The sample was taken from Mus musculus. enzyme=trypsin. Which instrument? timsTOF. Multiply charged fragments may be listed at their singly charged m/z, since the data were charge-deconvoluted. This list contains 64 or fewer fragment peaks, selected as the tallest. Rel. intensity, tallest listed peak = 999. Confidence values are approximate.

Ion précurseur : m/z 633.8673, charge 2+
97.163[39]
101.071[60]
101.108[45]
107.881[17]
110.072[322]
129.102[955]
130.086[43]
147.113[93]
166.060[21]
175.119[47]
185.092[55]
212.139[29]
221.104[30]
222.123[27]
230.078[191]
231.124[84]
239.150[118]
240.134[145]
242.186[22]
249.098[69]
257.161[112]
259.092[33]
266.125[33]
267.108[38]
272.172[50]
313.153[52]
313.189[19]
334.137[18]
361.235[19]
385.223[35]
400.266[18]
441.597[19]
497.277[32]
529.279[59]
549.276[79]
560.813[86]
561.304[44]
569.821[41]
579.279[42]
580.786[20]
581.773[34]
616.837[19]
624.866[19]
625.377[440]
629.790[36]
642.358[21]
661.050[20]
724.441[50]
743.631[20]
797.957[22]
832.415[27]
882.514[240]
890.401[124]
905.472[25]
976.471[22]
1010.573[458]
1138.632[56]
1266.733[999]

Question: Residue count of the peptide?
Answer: The peptide has 11 residues.

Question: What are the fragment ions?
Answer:
y1	175.119
y2	272.172
y3	400.266
y5	625.377
y5++	313.189
y6	724.441
y8	882.514
y9	1010.573
y10	1138.632
y10++	569.821
b2	257.161
b3	385.223
b6	642.358
y9-NH3++	497.277
y10-H2O++	560.813
y10-NH3++	561.304
b2-H2O	239.150
b2-NH3	240.134
a1	101.108
p-H2O++	624.866
p	1266.733
imm. Q	101.071

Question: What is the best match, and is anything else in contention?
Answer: KQQGTVPQKPR
Posterior probability: 99%

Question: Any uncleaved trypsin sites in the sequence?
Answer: The sequence shows 1: after K1.

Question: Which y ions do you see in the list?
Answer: y1, y2, y3, y5, y6, y8, y9 and y10.

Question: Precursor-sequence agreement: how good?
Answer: Compared with the calculated m/z (633.8675), the error amounts to -0.3 ppm.